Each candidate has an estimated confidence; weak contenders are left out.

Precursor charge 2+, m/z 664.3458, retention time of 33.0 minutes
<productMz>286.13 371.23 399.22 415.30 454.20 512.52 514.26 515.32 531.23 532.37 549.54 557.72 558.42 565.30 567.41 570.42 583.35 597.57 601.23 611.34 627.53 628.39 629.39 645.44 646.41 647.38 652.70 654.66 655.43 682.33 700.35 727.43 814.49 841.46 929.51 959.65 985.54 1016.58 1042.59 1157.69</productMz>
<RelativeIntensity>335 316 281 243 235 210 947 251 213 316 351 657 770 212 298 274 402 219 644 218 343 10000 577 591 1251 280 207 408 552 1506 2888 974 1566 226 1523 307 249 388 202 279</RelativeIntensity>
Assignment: VADLDSVPENIR
Chance of being right: 0.99
Runners-up: none found
Formula: C56H94N16O21; Calculated monoisotopic mass: 1326.6779 Da; Precursor error: -0.7 ppm; Bond coverage: 7 of 11; From protein: Superoxide dismutase [Mn] (sodA, P54375); Location: 58-69; Precursor neutral mass: 1326.677 Da; Specificity: one end was not made by the enzyme; Residues whose order the peaks leave open: V1-A2, E9-R12
Identified fragments: 286.13 = b3; 371.23 = a4; 399.22 = b4; 514.26 = b5; 515.32 = b5 isotope; 531.23 = y4; 583.35 = b6-H2O; 601.23 = b6; 611.34 = y5-NH3; 628.39 = y5; 629.39 = y5 isotope; 655.43 = p-H2O++; 682.33 = b7-H2O; 700.35 = b7; 727.43 = y6; 814.49 = y7; 929.51 = y8; 1042.59 = y9; 1157.69 = y10

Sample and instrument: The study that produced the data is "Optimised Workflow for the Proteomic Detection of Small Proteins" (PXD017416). The sample originates from Bacillus subtilis subsp. subtilis str. 168. The sample: strain: 168 trp+; material: cells (intracellular proteins); extract: Arg-C digest; method: LTQ Orbitrap Elite, CID. Dissociation method: CID. Fragment masses are of low resolution, good to about 0.5 m/z.